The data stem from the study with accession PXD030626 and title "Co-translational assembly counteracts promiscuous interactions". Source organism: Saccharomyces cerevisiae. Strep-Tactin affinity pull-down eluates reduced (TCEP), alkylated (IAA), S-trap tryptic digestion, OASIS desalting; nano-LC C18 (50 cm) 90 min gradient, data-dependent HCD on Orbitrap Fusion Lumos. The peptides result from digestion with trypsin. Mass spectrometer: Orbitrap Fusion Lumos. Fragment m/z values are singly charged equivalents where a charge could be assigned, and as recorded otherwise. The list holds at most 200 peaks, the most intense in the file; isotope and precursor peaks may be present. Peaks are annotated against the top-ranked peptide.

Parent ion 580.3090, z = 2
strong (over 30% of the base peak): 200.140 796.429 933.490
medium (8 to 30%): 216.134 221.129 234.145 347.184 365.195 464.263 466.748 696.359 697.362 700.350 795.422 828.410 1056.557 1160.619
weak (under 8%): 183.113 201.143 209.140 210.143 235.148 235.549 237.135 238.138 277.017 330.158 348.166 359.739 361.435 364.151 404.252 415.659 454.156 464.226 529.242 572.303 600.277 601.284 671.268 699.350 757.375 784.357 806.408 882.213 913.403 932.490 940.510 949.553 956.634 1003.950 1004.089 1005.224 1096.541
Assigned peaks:
* 234.145 = y2
* 404.252 = y4
* 696.359 = y6
* 795.422 = y7
* 932.490 = y8
* 466.748 = y8^2
* 365.195 = b3
* 464.263 = b4
* 216.134 = y2-H2O
* 347.184 = b3-H2O
* 348.166 = b3-NH3
* 200.140 = a2
* 364.151 = internal YEA
* 529.242 = internal HVYE
* 201.143 = a2 M+1
* 235.148 = y2 M+1
Interpretation: NIHVYEAVSK
Certainty: 99%
Could also be: none in contention
Intensity explained: 35%
Bond coverage: 5 of 9
Source protein: Acetyl-CoA carboxylase (ACC1, Q00955)
Taxon: Saccharomyces cerevisiae
Precursor neutral mass: 1158.603 Da
Order taken from the database: N1-I2, Y5-E6, A7-V8, S9-K10